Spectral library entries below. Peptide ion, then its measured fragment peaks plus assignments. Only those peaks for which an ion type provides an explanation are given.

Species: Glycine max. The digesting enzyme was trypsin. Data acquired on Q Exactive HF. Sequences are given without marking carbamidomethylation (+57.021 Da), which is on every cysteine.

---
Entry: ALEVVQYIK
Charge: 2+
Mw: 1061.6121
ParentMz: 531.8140
x: [84.04, 84.08, 86.10, 101.07, 102.06, 129.10, 130.09, 136.08, 147.11, 157.13, 171.15, 185.13, 199.14, 200.14, 201.12, 215.14, 228.13, 229.12, 243.13, 249.16, 260.20, 264.13, 277.16, 292.13, 314.17, 327.20, 391.20, 423.26, 456.25, 534.29, 551.32, 650.39, 749.46, 878.50]
ab: [9, 13, 100, 7, 9, 17, 9, 23, 18, 69, 2, 27, 1, 2, 11, 5, 9, 5, 4, 4, 7, 3, 1, 4, 6, 6, 5, 7, 4, 4, 5, 10, 6, 9]
annotation: ["immonium E-H2O", "immonium K-NH3", "immonium L/I", "immonium Q", "immonium E", "y1-H2O+", "y1-NH3+", "immonium Y", "y1+", "a2+", "int. VV-CO", "b2+", "int. VV", "int. VQ-CO", "int. EV-CO", "int. LE-CO", "int. VQ", "int. EV", "int. LE", "int. YI-CO", "y2+", "int. QY-CO", "int. YI", "int. QY", "b3+", "int. VVQ", "int. VQY", "y3+", "int. EVVQ", "y4-NH3+", "y4+", "y5+", "y6+", "y7+"]
How sure: confident

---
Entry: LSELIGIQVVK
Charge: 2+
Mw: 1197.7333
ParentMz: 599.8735
x: [84.04, 84.08, 86.10, 101.07, 102.06, 129.10, 130.09, 143.12, 147.11, 171.11, 173.13, 183.11, 189.09, 199.07, 199.18, 201.12, 215.14, 217.08, 225.12, 227.18, 228.13, 242.15, 243.13, 246.18, 284.20, 299.17, 312.15, 327.20, 330.17, 341.22, 345.25, 370.24, 398.24, 412.25, 413.24, 415.25, 425.24, 443.25, 455.29, 456.28, 473.31, 586.39, 643.41, 756.50, 869.58, 998.63, 1085.65]
ab: [10, 5, 100, 6, 26, 6, 6, 3, 14, 5, 27, 32, 4, 9, 8, 27, 12, 17, 2, 4, 5, 5, 10, 13, 6, 33, 50, 3, 46, 4, 14, 2, 25, 6, 2, 6, 4, 13, 4, 8, 14, 6, 60, 39, 15, 8, 11]
annotation: ["immonium E-H2O", "immonium K-NH3", "immonium L/I", "immonium Q", "immonium E", "y1-H2O+", "y1-NH3+", "int. IG-CO", "y1+", "int. IG", "a2+", "b2-H2O+", "int. SE-CO", "int. SE-H2O", "int. LI-CO", "b2+", "int. EL-CO", "int. SE", "int. EL-H2O", "int. LI", "int. QV", "int. IQ", "int. EL", "y2+", "int. LIG", "int. GIQ", "b3-H2O+", "int. QVV", "b3+", "int. IQV", "y3+", "y7-NH3++", "int. GIQV", "int. IGIQ", "int. ELIG", "a4+", "b4-H2O+", "b4+", "y4-H2O+", "y4-NH3+", "y4+", "y5+", "y6+", "y7+", "y8+", "y9+", "y10+"]
How sure: confident

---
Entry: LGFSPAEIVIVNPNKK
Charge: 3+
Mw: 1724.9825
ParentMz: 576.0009
x: [120.08, 129.10, 130.09, 141.10, 143.12, 147.11, 157.10, 169.10, 171.11, 177.10, 185.09, 185.17, 201.09, 205.10, 207.11, 212.10, 213.16, 235.11, 238.12, 256.13, 275.21, 292.13, 298.14, 318.18, 340.20, 385.17, 389.25, 411.22, 454.24, 469.28, 486.30, 510.29, 583.32, 600.35, 661.39, 699.41, 702.35, 812.50, 911.57, 1024.65, 1153.69, 1224.72, 1321.79]
ab: [100, 16, 7, 11, 10, 11, 6, 19, 19, 11, 9, 7, 5, 10, 12, 12, 9, 9, 6, 9, 8, 7, 49, 5, 18, 20, 5, 25, 5, 8, 47, 16, 8, 30, 11, 31, 7, 43, 40, 16, 12, 7, 8]
annotation: ["immonium F", "y1-H2O+", "y1-NH3+", "int. PA-CO", "a2+", "y1+", "int. SP-CO", "int. PA", "b2+", "int. GF-CO", "int. SP", "int. IV-CO", "int. AE", "int. GF", "int. FS-CO", "int. NP", "int. IV", "int. FS", "int. SPA-H2O", "int. SPA", "y2+", "int. GFS", "int. PAE", "b3+", "int. PNK", "int. SPAE", "y3+", "int. PAEI", "int. NPNK", "y4-NH3+", "y4+", "int. PAEIV", "y5-NH3+", "y5+", "y12++", "y6+", "b7+", "y7+", "y8+", "y9+", "y10+", "y11+", "y12+"]
How sure: confident

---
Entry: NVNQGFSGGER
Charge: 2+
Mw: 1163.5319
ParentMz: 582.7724
x: [87.06, 101.07, 112.09, 120.08, 175.12, 186.12, 197.09, 214.12, 243.11, 300.13, 328.16, 361.18, 418.20, 488.21, 505.24, 652.30, 692.30, 709.32, 820.35, 837.38, 934.39, 951.43]
ab: [16, 4, 5, 5, 30, 100, 6, 28, 14, 2, 6, 4, 14, 3, 27, 13, 2, 50, 6, 22, 11, 57]
annotation: ["a1+", "immonium Q", "immonium R-NH3", "immonium F", "y1+", "a2+", "b2-NH3+", "b2+", "int. NQ", "int. NQG", "b3+", "y3+", "y4+", "y5-NH3+", "y5+", "y6+", "y7-NH3+", "y7+", "y8-NH3+", "y8+", "y9-NH3+", "y9+"]
How sure: confident